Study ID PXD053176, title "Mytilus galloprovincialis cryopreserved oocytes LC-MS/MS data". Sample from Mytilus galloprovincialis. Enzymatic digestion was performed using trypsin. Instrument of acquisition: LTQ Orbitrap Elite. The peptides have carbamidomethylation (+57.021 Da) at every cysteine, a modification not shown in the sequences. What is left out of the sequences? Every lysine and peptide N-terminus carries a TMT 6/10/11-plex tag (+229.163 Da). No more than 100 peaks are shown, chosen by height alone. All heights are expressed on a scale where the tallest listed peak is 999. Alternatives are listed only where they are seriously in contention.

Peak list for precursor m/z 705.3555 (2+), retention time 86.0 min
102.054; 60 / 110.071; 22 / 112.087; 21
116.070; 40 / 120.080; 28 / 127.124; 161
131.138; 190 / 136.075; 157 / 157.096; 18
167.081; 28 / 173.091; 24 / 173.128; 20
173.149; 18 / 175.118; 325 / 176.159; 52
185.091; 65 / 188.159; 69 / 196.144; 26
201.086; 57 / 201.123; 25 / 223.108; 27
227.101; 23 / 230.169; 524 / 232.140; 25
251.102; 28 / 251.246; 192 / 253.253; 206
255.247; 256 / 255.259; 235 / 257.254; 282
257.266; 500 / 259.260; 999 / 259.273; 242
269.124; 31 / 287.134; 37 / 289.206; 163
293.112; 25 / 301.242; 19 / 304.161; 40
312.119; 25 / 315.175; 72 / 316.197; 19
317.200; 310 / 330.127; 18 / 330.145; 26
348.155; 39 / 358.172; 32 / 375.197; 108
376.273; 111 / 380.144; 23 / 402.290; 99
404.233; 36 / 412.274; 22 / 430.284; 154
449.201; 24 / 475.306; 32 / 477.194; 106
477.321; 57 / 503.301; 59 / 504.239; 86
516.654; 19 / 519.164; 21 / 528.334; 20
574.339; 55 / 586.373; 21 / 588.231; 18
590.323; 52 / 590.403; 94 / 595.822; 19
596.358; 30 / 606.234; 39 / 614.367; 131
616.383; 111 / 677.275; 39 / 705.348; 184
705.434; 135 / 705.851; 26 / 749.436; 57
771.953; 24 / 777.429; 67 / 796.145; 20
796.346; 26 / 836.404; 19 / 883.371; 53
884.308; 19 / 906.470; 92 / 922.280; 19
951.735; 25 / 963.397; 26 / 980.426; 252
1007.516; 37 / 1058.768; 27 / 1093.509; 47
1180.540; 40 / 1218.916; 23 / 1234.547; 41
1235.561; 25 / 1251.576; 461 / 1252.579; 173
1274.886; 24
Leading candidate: SLPSYEEAER (confidence 0.99)
Chemical formula: C58[13C]4H97N14[15N]O22 | Calculated monoisotopic mass: 1408.7037 Da | Explained intensity: 39% | Bonds covered: 9 of 9 | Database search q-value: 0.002 | Source protein: Uncharacterized protein (MGAL_10B059043, A0A8B6DR67) | Position in protein: 37-46 | Observed mass: 1408.696 Da | Termini: one end was not made by the enzyme | Residues whose order the peaks leave open: none
Peaks accounted for:
102.054	immonium E
112.087	immonium R-NH3
127.124	tag reporter
131.138	tag reporter
136.075	immonium Y
175.118	y1
230.169	intact tag
287.134	y2-NH3
289.206	a1
304.161	y2
312.119	int EEA-H2O
317.200	b1
330.127	int EEA
330.145	int PSY-H2O
348.155	int PSY
358.172	y3-NH3
375.197	y3
380.144	int SYE
402.290	a2
412.274	b2-H2O
430.284	b2
477.194	int PSYE
504.239	y4
586.373	a4
596.358	b4-H2O
606.234	int PSYEE
614.367	b4
677.275	int PSYEEA
749.436	a5
777.429	b5
796.346	y6
883.371	y7
906.470	b6
963.397	y8-NH3
980.426	y8
1093.509	y9